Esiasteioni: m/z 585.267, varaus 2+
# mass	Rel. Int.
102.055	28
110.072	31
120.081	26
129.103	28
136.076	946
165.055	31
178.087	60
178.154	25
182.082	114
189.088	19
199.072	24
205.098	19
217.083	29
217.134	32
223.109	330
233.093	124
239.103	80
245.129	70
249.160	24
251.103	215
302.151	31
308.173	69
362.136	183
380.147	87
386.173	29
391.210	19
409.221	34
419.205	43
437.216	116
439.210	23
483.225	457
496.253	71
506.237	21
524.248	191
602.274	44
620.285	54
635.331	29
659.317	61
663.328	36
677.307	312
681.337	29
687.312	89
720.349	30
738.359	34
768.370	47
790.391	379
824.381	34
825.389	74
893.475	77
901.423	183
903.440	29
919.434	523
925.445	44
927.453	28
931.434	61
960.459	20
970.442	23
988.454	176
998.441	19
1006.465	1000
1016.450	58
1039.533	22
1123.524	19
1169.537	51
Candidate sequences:
#1 YSELGHPFGY	99%
Calculated monoisotopic mass: 1168.5189 Da; Explained intensity: 84%; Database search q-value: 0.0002; Source protein: Integrator complex subunit 6 (INTS6, Q9UL03); Residues: 358-367; Order not fixed by the main ion series: none
Fragment annotation:
y1	182.082
y2	239.103
y3	386.173
y4	483.225
y5	620.285
y6	677.307
y7	790.391
y8	919.434
y9	1006.465
b2	251.103
b3	380.147
b6	687.312
b8	931.434
b9	988.454
y8-H2O	901.423
b2-H2O	233.093
b3-H2O	362.136
b9-H2O	970.442
a2	223.109
a6	659.317
a8	903.440
a9	960.459
prec	1169.537
int(SE-CO)	189.088
int(SE-H2O)	199.072
int(FG)	205.098
int(SE)	217.083
int(PF-CO)	217.134
int(PF)	245.129
int(PFG)	302.151
int(LGH)	308.173
int(ELGH)	437.216
int(GHPF)	439.210
immonium E	102.055
immonium H	110.072
immonium F	120.081
immonium Y	136.076

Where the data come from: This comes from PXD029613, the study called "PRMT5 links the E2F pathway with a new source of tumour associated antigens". Taxon: Homo sapiens. Recorded for this sample: strain: HCT116; material: colon cancer cells. Proteolytic digestion was not part of the sample preparation. Spectra from Orbitrap Fusion Lumos.